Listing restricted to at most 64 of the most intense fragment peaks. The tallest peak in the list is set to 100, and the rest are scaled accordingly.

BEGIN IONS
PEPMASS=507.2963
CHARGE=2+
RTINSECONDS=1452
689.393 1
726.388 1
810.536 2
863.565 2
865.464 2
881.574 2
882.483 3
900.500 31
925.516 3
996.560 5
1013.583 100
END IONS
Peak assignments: 689.393 y(6), 726.388 b(7), 882.483 b(8) +R, 925.516 y(8)-NH3, 865.464 b(8)-NH3, 1013.583 prec
Sequence: APRNSSLRL [0.90]
Error: +0.3 ppm
Explained intensity: 73%
Bonds covered: 3 of 8
Source protein: DENN domain-containing protein 3 (DENND3, A2RUS2)
Location: 485-493
Precursor neutral mass: 1012.578 Da

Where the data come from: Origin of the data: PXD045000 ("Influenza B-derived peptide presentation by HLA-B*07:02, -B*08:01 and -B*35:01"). The sample was prepared from Homo sapiens. The sample: strain: C1R.B*07:02; material: B-lymphoblastoid cells; genotype: transfected with HLA-B*07:02; treatment: uninfected; extract: HLA class I peptides immunopurified with W6/32 antibody; fraction: pool 3. There was no protease digestion in this experiment. The peptides were measured on Q Exactive.